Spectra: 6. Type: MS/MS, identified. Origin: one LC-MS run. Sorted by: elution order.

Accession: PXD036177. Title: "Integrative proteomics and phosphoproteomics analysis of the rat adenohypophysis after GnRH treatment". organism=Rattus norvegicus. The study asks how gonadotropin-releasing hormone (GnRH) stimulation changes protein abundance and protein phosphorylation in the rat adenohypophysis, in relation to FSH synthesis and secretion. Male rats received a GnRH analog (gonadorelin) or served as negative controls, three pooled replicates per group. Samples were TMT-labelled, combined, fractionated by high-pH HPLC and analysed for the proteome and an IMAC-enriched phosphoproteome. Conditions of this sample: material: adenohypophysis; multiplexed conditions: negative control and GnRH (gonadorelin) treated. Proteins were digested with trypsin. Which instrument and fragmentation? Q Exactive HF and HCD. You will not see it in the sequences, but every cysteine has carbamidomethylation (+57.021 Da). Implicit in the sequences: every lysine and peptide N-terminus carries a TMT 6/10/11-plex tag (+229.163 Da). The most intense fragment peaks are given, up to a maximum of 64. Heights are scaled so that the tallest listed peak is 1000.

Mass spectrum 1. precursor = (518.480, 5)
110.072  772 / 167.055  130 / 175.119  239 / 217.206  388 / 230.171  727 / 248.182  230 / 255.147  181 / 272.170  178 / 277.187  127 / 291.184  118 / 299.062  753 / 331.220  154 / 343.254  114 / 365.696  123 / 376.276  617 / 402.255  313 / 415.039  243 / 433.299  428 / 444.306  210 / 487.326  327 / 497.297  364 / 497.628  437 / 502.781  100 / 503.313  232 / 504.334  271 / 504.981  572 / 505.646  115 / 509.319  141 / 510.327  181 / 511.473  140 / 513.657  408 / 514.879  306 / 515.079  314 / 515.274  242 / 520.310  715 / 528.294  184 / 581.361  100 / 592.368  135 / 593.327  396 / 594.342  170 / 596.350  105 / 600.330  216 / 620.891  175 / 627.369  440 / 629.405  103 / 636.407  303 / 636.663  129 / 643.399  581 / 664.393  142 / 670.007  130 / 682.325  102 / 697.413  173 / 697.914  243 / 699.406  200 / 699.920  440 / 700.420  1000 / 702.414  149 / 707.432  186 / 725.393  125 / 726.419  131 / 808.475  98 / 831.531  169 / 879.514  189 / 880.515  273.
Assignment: ITHTGEKPYVCNHCGK (confidence 99%)
Modifications: only the fixed ones
Intensity explained: 26%
Bonds covered: 8 of 15
Source protein: RCG29233 (LOC102546572, A6K963)
Residues: 409-424
Identified fragments:
376.276  y1
433.299  y2
593.327  y3
365.696  y4^2
682.325  y9^2
670.007  y13^3
343.254  b1
444.306  b2
581.361  b3
291.184  b3^2
664.393  b4-H2O
514.879  p-H2O^5
515.079  p-NH3^5
110.072  imm H
230.171  cleaved tag

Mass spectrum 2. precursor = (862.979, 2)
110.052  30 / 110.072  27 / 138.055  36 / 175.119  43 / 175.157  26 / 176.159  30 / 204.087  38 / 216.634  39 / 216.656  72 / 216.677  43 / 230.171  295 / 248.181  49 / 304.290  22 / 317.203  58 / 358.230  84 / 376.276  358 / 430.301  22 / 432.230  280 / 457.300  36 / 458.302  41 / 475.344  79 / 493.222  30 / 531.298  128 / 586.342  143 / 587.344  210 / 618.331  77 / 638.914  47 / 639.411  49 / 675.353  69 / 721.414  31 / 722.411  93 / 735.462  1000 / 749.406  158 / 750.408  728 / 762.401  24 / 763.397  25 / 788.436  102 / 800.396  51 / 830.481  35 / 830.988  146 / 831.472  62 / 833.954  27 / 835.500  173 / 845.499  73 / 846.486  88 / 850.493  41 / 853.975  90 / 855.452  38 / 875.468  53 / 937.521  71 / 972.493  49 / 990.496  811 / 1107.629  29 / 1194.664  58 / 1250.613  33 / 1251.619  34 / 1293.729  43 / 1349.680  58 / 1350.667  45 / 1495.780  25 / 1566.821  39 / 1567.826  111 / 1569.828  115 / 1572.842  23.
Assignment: SDVSGLSDPYVK (confidence 99%)
Modifications: only the fixed ones
Intensity explained: 54%
Bonds covered: 10 of 11
Source protein: Synaptotagmin-4 (Syt4, P50232)
Residues: 317-328
Identified fragments:
376.276  y1
475.344  y2
735.462  y4
850.493  y5
937.521  y6
1107.629  y8
1194.664  y9
1293.729  y10
317.203  b1
432.230  b2
531.298  b3
618.331  b4
675.353  b5
788.436  b6
875.468  b7
990.496  b8
1250.613  b10
1349.680  b11
972.493  b8-H2O
853.975  p-H2O^2
230.171  cleaved tag
1251.619  b10+i

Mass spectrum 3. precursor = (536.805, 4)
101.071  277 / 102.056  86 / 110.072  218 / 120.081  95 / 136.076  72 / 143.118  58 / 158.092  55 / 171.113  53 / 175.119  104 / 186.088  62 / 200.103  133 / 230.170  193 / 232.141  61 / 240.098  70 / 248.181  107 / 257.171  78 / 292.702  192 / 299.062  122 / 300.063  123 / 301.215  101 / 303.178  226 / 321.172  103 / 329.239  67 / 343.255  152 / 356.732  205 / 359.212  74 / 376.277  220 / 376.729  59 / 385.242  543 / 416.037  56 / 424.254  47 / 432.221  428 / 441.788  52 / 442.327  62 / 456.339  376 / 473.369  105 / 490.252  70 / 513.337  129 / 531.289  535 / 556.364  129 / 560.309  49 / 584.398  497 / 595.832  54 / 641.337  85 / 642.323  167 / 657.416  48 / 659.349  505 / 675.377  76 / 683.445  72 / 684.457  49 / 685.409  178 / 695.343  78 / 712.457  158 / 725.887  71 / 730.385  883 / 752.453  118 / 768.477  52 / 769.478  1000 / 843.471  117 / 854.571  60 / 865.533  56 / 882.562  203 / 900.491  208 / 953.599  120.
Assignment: VINEPTAAAMAYGLHK (confidence 90%)
Modifications: only the fixed ones
Intensity explained: 15%
Bonds covered: 9 of 15
Identified fragments:
376.277  y1
513.337  y2
257.171  y2^2
683.445  y4
560.309  y8^2
595.832  y9^2
329.239  b1
442.327  b2
556.364  b3
685.409  b4
657.416  a4
102.056  imm E
110.072  imm H
136.076  imm Y
230.170  cleaved tag

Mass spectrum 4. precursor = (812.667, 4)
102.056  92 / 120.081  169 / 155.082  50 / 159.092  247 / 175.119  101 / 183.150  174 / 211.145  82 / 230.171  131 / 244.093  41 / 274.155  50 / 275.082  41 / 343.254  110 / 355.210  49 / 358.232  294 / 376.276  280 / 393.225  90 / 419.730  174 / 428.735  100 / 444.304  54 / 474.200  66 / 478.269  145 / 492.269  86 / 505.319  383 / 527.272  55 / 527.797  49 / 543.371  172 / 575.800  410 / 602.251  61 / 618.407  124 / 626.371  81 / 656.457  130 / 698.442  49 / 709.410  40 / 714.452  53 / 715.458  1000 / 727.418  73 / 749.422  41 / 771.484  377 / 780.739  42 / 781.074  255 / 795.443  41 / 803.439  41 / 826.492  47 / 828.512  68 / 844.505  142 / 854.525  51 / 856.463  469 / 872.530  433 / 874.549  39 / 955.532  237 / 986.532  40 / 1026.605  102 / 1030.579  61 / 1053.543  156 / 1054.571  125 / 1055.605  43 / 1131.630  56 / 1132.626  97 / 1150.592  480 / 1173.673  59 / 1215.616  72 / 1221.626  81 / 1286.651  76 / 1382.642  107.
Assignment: LTVIDTPGFGDQINNENCWEPIEK (confidence 99%)
Modifications: only the fixed ones
Intensity explained: 55%
Bonds covered: 14 of 23
Identified fragments:
376.276  y1
505.319  y2
618.407  y3
715.458  y4
358.232  y4^2
844.505  y5
1030.579  y6
343.254  b1
444.304  b2
543.371  b3
656.457  b4
771.484  b5
872.530  b6
1026.605  b8
1173.673  b9
826.492  y5-H2O
1286.651  y8-H2O
854.525  b6-H2O
155.082  internal-PG
183.150  internal-PI-CO
211.145  internal-PI
244.093  internal-DQ
275.082  internal-NC
474.200  internal-PGFGD
102.056  imm E
120.081  imm F
159.092  imm W
230.171  cleaved tag

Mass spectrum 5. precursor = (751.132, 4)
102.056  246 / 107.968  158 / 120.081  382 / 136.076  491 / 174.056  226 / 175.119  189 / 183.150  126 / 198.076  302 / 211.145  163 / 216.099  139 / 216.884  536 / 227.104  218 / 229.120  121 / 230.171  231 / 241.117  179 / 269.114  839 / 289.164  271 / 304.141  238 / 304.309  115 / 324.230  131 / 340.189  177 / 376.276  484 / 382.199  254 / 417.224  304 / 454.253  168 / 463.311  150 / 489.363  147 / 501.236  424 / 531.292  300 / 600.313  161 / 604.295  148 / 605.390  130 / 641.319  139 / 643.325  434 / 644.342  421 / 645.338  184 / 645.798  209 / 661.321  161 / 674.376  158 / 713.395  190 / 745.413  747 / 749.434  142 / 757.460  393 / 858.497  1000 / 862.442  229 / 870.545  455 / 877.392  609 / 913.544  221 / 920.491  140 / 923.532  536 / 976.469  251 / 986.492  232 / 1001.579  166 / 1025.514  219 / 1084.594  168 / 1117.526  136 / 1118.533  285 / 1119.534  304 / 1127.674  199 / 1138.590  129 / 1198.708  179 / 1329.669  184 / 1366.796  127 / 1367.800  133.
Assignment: DCVGSEVENACANPAAGTVILLENLR (confidence 90%)
Modifications: only the fixed ones
Intensity explained: 21%
Bonds covered: 11 of 25
Source protein: Phosphoglycerate kinase 1 (Pgk1, P16617)
Residues: 98-123
Identified fragments:
175.119  y1
531.292  y4
757.460  y6
870.545  y7
1127.674  y10
1198.708  y11
1366.796  y13
604.295  b3
661.321  b4
877.392  b6
976.469  b7
102.056  imm E
230.171  cleaved tag
1367.800  y13+i

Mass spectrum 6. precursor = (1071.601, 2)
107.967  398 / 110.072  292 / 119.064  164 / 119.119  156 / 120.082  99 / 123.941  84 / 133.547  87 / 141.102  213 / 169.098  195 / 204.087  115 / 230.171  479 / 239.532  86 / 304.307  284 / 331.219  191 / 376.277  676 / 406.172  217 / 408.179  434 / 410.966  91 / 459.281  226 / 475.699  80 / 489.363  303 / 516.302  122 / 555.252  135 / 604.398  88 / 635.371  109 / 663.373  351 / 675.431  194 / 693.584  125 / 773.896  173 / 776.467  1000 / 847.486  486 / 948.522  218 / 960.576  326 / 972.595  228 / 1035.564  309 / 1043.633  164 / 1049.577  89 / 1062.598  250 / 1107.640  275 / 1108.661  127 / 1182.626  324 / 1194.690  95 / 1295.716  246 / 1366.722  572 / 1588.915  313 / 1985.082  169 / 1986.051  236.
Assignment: TQGFLALFSGDTGEIK (confidence 99%)
Modifications: only the fixed ones
Intensity explained: 59%
Bonds covered: 12 of 15
Source protein: RuvB-like helicase (Ruvbl2, A0A8I6AAZ0)
Residues: 251-266
Identified fragments:
376.277  y1
489.363  y2
675.431  y4
776.467  y5
948.522  y7
1035.564  y8
1182.626  y9
1295.716  y10
331.219  b1
459.281  b2
516.302  b3
663.373  b4
847.486  b6
960.576  b7
1107.640  b8
1194.690  b9
1366.722  b11
635.371  a4
1062.598  p-H2O^2
120.082  imm F
230.171  cleaved tag